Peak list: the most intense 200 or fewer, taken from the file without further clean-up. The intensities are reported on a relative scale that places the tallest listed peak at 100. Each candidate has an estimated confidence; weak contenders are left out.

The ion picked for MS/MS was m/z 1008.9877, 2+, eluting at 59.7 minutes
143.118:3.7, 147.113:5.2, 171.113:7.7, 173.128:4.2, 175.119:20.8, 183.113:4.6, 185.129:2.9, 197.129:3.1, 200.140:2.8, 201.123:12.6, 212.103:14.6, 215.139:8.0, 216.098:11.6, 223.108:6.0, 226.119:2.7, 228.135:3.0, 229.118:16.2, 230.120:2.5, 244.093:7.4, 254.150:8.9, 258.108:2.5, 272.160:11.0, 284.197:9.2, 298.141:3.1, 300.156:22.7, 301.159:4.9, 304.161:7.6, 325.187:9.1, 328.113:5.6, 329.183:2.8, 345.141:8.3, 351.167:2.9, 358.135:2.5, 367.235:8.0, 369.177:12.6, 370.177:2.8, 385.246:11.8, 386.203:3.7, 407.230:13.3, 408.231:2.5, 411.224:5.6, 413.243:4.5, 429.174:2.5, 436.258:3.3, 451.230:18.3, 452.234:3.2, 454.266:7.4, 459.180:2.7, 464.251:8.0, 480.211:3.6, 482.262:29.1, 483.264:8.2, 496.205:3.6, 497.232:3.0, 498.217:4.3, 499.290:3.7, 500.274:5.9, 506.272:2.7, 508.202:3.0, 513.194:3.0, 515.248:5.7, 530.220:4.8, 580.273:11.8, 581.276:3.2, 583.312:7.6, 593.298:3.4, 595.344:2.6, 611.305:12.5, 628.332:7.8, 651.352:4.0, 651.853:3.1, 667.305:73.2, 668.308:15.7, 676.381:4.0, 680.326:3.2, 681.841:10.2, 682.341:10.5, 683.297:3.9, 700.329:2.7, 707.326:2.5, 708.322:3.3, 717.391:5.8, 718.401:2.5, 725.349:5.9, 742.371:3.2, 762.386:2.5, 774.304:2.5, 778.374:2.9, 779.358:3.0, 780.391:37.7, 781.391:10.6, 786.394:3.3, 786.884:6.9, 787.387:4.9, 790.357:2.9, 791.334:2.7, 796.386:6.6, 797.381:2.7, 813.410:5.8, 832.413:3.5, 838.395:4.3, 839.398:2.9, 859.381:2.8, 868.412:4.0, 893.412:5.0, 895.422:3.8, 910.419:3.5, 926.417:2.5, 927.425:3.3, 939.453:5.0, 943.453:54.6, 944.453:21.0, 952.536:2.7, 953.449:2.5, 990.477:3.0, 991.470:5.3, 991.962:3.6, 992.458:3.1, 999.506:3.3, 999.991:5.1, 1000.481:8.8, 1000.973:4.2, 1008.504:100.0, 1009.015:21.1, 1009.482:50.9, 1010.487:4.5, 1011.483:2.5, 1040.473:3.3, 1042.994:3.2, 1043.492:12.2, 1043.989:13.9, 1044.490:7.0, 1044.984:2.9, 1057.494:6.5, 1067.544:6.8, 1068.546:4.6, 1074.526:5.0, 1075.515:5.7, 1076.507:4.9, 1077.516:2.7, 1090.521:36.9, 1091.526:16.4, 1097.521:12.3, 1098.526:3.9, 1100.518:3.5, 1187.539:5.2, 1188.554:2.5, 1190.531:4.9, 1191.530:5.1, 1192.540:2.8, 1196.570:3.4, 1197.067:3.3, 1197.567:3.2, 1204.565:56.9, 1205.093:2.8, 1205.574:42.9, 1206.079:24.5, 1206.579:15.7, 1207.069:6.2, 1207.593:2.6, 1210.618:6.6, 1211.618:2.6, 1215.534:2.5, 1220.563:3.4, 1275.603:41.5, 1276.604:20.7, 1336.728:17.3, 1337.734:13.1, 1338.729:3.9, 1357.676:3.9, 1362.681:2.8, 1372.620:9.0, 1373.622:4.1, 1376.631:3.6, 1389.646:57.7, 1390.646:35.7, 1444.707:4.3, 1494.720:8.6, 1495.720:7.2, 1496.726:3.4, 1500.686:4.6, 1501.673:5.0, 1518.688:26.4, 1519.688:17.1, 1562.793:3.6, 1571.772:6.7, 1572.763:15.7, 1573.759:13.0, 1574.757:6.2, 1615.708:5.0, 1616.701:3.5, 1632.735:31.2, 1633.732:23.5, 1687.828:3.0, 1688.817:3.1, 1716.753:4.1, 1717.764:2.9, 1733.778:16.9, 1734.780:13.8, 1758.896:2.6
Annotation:
ion	m/z
y5	667.305
y11	1389.646
y9	1204.565
y7	943.453
y9 isotope	1205.574
y10	1275.603
y6	780.391
y8	1090.521
y11 isotope	1390.646
y13	1632.735
b5-NH3	482.262
y12	1518.688
y13 isotope	1633.732
y7 isotope	944.453
y1	175.119
y10 isotope	1276.604
y3	451.230
y12 isotope	1519.688
y14	1733.778
y8 isotope	1091.526
y9 2nd isotope	1206.579
y5 isotope	668.308
y14 isotope	1734.780
internal IS	201.123
b6-NH3	611.305
b4	385.246
y4	580.273
internal TN	216.098
internal GIT	272.160
y6 isotope	781.391
b3	284.197
y11-NH3	1372.620
internal GIT-H2O	254.150
precursor-NH3++	1000.481
internal TNE	345.141
b5-NH3 isotope	483.264
b4-H2O	367.235
internal IT	215.139
b6	628.332
b2	171.113
y2	304.161
internal NE	244.093
b8-NH3	796.386
b10-NH3	1057.494
b7-NH3	725.349
b8	813.410
y9-NH3	1187.539
precursor-H2O++	999.991
b10	1074.526
y12-NH3	1501.673
y13-NH3	1615.708
internal IS-H2O	183.113
y12-H2O	1500.686
precursor-NH3++ isotope	1000.973
internal IS-CO	173.128
y14-NH3	1716.753
y11-NH3 isotope	1373.622
internal GITN	386.203
a2	143.118
b5	499.290
y13-NH3 isotope	1616.701
b11-NH3	1220.563
y3 isotope	452.234
y4 isotope	581.276
b7	742.371
internal IT-H2O	197.129
y14-NH3 isotope	1717.764
internal ITN	329.183
internal TNEN	459.180
b8-NH3 isotope	797.381
y9 3rd isotope	1207.593
internal NEN	358.135
y9-NH3 isotope	1188.554
y6-H2O	762.386
internal NENA	429.174
Peptide: LGITNENANFYISEFER
Match probability: 99%
Alternatives: -
PTMs: none | Chemical formula: C90H133N23O30 | Explained intensity: 56% | Bonds covered: 15 of 16 | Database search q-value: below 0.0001 | Protein: Uncharacterized protein (GPY51_03190, A0A6L9JNA3) | Residues: 325-341 | Order not fixed by the main ion series: L1-G2
Another precursor seems to contribute: DLALSIPNIPDDSVPVGKDENDNLEVSR, 3+, precursor 1007.84. Ions: b2 229.118, b3 300.156, b4 413.243, b5 500.274, y6 717.391, y7 832.413, y9 1075.515, y10 1190.531, y14 1571.772

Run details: Material from Photorhabdus laumondii was analysed. Protein digestion was performed with trypsin. Measured on Q Exactive.